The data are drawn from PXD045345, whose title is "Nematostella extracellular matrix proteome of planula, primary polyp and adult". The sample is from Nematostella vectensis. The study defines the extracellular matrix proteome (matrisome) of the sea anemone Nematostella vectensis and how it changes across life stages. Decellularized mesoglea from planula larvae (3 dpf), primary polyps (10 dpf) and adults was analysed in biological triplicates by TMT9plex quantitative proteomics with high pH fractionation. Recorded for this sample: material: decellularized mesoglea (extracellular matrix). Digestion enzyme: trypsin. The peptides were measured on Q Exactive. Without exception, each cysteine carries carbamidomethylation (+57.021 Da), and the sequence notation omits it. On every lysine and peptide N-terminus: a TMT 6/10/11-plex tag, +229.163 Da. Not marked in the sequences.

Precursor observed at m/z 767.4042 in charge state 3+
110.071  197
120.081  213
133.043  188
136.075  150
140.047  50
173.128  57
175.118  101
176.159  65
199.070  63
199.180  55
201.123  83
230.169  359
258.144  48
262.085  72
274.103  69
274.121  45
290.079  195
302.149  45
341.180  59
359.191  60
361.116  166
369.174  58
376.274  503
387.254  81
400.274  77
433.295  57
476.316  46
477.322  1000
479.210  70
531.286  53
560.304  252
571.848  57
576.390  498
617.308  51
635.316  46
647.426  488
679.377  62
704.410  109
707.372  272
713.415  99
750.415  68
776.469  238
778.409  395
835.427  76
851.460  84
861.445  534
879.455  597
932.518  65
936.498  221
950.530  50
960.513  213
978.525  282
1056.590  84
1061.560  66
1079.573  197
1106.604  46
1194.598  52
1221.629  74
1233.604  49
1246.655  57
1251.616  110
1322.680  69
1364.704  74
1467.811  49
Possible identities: {"GLCFATVTDGLCEAVTK": "99%"}
Modifications: only the fixed ones
Mass error: -2.2 ppm
Residues the ladder does not order: G1-L2
Explained peaks:
376.274  y1+
477.322  y2+
576.390  y3+
647.426  y4+
776.469  y5+
936.498  y6+
1106.604  y8+
1221.629  y9+
1322.680  y10+
400.274  b2+
560.304  b3+
707.372  b4+
778.409  b5+
879.455  b6+
978.525  b7+
1079.573  b8+
1194.598  b9+
1251.616  b10+
1364.704  b11+
861.445  b6-H2O+
960.513  b7-H2O+
1061.560  b8-H2O+
1233.604  b10-H2O+
679.377  a4+
750.415  a5+
851.460  a6+
950.530  a7+
173.128  internal TV-CO
201.123  internal TV
262.085  internal CE-CO
274.103  internal TDG
274.121  internal LC
290.079  internal CE
361.116  internal CEA
120.081  imm. F
133.043  imm. C(cam)
230.169  tag ion